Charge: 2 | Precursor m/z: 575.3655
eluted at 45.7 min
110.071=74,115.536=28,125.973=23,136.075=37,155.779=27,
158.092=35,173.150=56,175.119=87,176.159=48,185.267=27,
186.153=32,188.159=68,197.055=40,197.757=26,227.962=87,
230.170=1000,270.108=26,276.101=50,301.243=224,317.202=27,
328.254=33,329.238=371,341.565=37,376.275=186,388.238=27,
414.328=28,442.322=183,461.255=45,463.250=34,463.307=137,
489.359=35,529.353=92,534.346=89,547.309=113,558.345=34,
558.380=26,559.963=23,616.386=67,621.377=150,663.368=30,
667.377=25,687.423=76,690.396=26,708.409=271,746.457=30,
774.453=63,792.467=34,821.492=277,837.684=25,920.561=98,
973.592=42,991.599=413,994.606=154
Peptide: (tmt)-VLSSASK(tmt)
Confidence: 0.99
Modifications: a TMT 6/10/11-plex tag on the N-terminus and a TMT 6/10/11-plex tag on K7 | Elemental formula: C45[13C]8H94N10[15N]2O15 | Mass error: -0.5 ppm | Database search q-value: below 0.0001 | Neutral mass: 1148.716 Da | Residues whose order the peaks leave open: none
Marked peaks: 230.17 (tag ion), 301.24 (a1), 329.24 (b1), 376.28 (y1), 414.33 (a2), 442.32 (b2), 463.31 (y2), 529.35 (b3), 534.35 (y3), 616.39 (b4), 621.38 (y4), 687.42 (b5), 690.40 (y5-H2O), 708.41 (y5), 746.46 (a6), 774.45 (b6), 821.49 (y6)

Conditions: The sample was taken from Drosophila melanogaster. Conditions of this sample: material: embryos; time: 18-24 h after egg laying; extract: anti-HA immunoprecipitation; mixed conditions: BRWD3-HA IP and Oregon-R control IP, 3 replicates each. Digestion protease: trypsin. Instrument: Orbitrap Fusion (fragmentation by HCD).